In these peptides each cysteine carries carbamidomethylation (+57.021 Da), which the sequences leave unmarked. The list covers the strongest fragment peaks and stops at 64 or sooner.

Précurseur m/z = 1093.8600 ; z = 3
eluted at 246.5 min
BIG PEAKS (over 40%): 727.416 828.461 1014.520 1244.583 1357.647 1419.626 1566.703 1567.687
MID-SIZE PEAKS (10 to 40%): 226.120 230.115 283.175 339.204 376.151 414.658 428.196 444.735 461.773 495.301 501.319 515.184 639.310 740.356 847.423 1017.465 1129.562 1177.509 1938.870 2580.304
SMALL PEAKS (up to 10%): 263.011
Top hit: QFRPPMGGYCIEFPAGLIDDGETPEAAALR picked at isotope +1 - possible, 45%; or Q(deam)FRPPMGGYCIEFPAGLIDDGETPEAAALR - unlikely, 15%
Deamidation and a 13C precursor both add about 1 Da.
Ion assignments for the first candidate: y5 at 501.319; y7 +PE at 727.416; y8 +T at 828.461; y10 +GE at 1014.520; y11 +D at 1129.562; y12 +D at 1244.583; y13 +I at 1357.647; b6-NH3 at 740.356; b9-NH3 at 1017.465; b10-NH3 at 1177.509; b12-NH3 at 1419.626; b13-NH3 at 1566.703; int. PAG at 226.120; int. PAGL at 339.204

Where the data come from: Organism(s): Homo sapiens. Sample conditions: material: colon mucosa biopsy (sigmoid); clinical group: healthy control; method: nanoLC C18, Q Exactive Plus, positive DDA, label-free. Digest: trypsin. Fragmentation technique: HCD.